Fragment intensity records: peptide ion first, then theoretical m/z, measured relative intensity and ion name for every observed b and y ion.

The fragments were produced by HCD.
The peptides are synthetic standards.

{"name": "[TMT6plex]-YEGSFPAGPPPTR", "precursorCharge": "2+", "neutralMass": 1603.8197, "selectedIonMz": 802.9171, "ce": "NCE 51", "mzs": [175.1190, 276.1666, 373.2194, 393.2336, 470.2722, 522.2761, 567.3250, 579.2976, 624.3464, 666.3297, 695.3835, 792.4363, 813.3980, 910.4508, 939.5047, 981.4879, 1038.5094], "intensities": [57, 3, 8, 49, 18, 51, 13, 47, 4, 100, 2, 6, 48, 3, 2, 6, 3], "assignment": ["y1", "y2", "y3", "b1", "y4", "b2", "y5", "b3", "y6", "b4", "y7", "y8", "b5", "b6", "y9", "b7", "b8"]}

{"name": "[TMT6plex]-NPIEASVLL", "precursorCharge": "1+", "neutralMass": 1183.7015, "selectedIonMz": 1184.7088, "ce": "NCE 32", "mzs": [344.2131, 441.2659, 554.3500, 683.3926, 754.4297, 841.4617, 940.5301, 1053.6141], "intensities": [100, 21, 43, 88, 63, 94, 60, 45], "assignment": ["b1", "b2", "b3", "b4", "b5", "b6", "b7", "b8"]}

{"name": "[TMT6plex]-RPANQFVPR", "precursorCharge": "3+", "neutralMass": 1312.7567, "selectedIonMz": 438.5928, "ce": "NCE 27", "mzs": [175.1190, 193.6393, 272.1717, 277.6842, 334.7057, 371.2401, 386.2713, 398.7350, 464.7536, 472.2692, 518.3085, 521.8034, 554.3612, 570.3298, 646.3671, 760.4100, 928.4999, 943.5311], "intensities": [30, 7, 41, 3, 15, 24, 5, 27, 4, 50, 38, 100, 3, 14, 16, 8, 8, 3], "assignment": ["y1", "b1++", "y2", "b3++", "b4++", "y3", "b1", "b5++", "y8++", "b6++", "y4", "b7++", "b3", "b8++", "y5", "y6", "y8", "b6"]}

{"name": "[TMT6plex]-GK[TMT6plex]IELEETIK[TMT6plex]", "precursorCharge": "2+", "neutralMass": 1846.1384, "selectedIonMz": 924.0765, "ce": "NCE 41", "mzs": [287.1917, 376.2757, 489.3598, 564.8551, 590.4075, 629.3764, 644.4496, 679.9002, 719.4501, 757.5336, 848.4927, 886.5762, 961.5767, 999.6603, 1090.6193, 1128.7029, 1203.7034, 1257.7455, 1358.7932, 1471.8772], "intensities": [6, 100, 20, 7, 32, 33, 46, 9, 29, 19, 22, 62, 22, 25, 20, 41, 6, 44, 26, 8], "assignment": ["b1", "y1", "y2", "b6++", "y3", "b7++", "b2", "b8++", "y4", "b3", "y5", "b4", "y6", "b5", "y7", "b6", "y8", "b7", "b8", "b9"]}

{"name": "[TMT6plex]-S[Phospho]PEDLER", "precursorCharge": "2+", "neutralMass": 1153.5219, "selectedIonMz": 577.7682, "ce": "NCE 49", "mzs": [175.1190, 304.1616, 397.1686, 417.2456, 532.2725, 623.2639, 661.3151, 738.2909, 758.3679], "intensities": [100, 8, 13, 52, 12, 1, 4, 5, 12], "assignment": ["y1", "y2", "b1", "y3", "y4", "b3", "y5", "b4", "y6"]}

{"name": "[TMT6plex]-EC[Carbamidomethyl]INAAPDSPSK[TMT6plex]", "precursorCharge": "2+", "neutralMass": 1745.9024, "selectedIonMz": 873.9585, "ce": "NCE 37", "mzs": [359.2128, 376.2757, 463.3078, 519.2435, 560.3605, 632.3275, 647.3926, 746.3704, 762.4195, 817.4075, 859.4723, 888.4446, 930.5094, 1001.5465, 1100.5244, 1115.5895, 1187.5564, 1228.6735, 1371.6412, 1388.7041], "intensities": [33, 24, 6, 51, 53, 24, 100, 65, 6, 73, 99, 73, 28, 12, 32, 12, 9, 3, 1, 5], "assignment": ["b1", "y1", "y2", "b2", "y3", "b3", "y4", "b4", "y5", "b5", "y6", "b6", "y7", "y8", "b8", "y9", "b9", "y10", "b11", "y11"]}

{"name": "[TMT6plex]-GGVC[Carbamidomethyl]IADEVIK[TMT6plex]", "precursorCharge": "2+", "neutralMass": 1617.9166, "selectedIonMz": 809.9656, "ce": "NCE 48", "mzs": [287.1917, 344.2131, 376.2757, 443.2816, 489.3598, 588.4282, 603.3122, 716.3962, 717.4708, 787.4333, 832.4977, 902.4603, 1031.5029, 1130.5713], "intensities": [42, 100, 62, 76, 20, 6, 80, 19, 4, 10, 1, 39, 9, 1], "assignment": ["b1", "b2", "y1", "b3", "y2", "y3", "b4", "b5", "y4", "b6", "y5", "b7", "b8", "b9"]}

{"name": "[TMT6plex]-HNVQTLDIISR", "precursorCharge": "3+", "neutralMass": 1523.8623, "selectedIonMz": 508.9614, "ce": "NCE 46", "mzs": [175.1190, 184.1182, 241.1397, 262.1510, 290.6739, 354.7032, 367.2291, 375.2350, 481.2720, 488.3191, 580.3405, 603.3461, 708.3990, 716.4301, 817.4778], "intensities": [41, 18, 45, 14, 10, 3, 100, 15, 92, 39, 23, 23, 6, 8, 9], "assignment": ["y1", "b1++", "b2++", "y2", "b3++", "b4++", "b1", "y3", "b2", "y4", "b3", "y5", "b4", "y6", "y7"]}

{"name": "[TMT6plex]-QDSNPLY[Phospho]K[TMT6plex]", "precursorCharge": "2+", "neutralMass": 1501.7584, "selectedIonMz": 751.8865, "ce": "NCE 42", "mzs": [358.2288, 376.2757, 415.2248, 473.2557, 560.2878, 619.3054, 674.3307, 732.3895, 771.3834, 829.4422, 884.4675, 943.4852, 1030.5172, 1127.4972, 1145.5441], "intensities": [46, 79, 3, 100, 32, 28, 86, 11, 13, 46, 12, 3, 10, 5, 5], "assignment": ["b1", "y1", "y4++", "b2", "b3", "y2", "b4", "y3", "b5", "y4", "b6", "y5", "y6", "b7", "y7"]}

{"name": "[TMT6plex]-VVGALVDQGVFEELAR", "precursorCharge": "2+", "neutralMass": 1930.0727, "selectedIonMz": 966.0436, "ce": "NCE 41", "mzs": [175.1190, 246.1561, 329.2386, 359.2401, 428.3070, 485.3285, 488.2827, 556.3656, 617.3253, 669.4497, 764.3937, 768.5181, 863.4622, 883.5450, 920.4836, 1011.6036, 1048.5422, 1068.6251, 1163.5691, 1167.6935, 1262.6376, 1375.7216, 1446.7587, 1503.7802, 1602.8486, 1756.9683], "intensities": [52, 10, 100, 26, 35, 41, 27, 58, 6, 48, 8, 21, 3, 24, 11, 6, 55, 13, 11, 4, 8, 5, 3, 12, 10, 2], "assignment": ["y1", "y2", "b1", "y3", "b2", "b3", "y4", "b4", "y5", "b5", "y6", "b6", "y7", "b7", "y8", "b8", "y9", "b9", "y10", "b10", "y11", "y12", "y13", "y14", "y15", "b15"]}

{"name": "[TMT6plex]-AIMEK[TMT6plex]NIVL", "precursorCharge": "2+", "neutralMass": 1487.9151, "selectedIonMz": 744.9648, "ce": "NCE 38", "mzs": [231.1703, 301.2073, 414.2914, 516.3198, 545.3318, 573.3413, 629.8833, 674.3745, 679.4175, 815.5552, 944.5978, 1075.6383, 1145.6753, 1188.7223], "intensities": [4, 36, 22, 13, 12, 100, 82, 14, 51, 8, 7, 12, 1, 7], "assignment": ["y2", "b1", "b2", "b5++", "b3", "b6++", "b7++", "b4", "b8++", "y5", "y6", "y7", "b6", "y8"]}